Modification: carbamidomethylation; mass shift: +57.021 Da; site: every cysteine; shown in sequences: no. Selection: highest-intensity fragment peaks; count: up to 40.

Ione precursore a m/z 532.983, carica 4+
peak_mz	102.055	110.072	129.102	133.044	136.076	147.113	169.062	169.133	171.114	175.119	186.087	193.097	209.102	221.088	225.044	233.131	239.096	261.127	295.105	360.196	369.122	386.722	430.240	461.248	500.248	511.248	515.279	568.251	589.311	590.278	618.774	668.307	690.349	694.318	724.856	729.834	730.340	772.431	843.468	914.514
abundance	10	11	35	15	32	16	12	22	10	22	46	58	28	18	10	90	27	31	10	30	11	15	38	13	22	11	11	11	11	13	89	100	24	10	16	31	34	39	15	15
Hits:
  HAEDM[Oxidation]RPLDEQSNCPASR (tentative, 60%)
Observed mass: 2127.903 Da
Peak assignments:
- 102.055: imm(E)
- 110.072: imm(H)
- 133.044: imm(C(cam))
- 175.119: y1+
- 209.102: b2+
- 430.240: y4+
- 590.278: y5+

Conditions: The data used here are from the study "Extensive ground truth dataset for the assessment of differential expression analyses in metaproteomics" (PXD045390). The protease here was trypsin. The peptide ions were fragmented by HCD; the mass spectrometer was Orbitrap Exploris 480.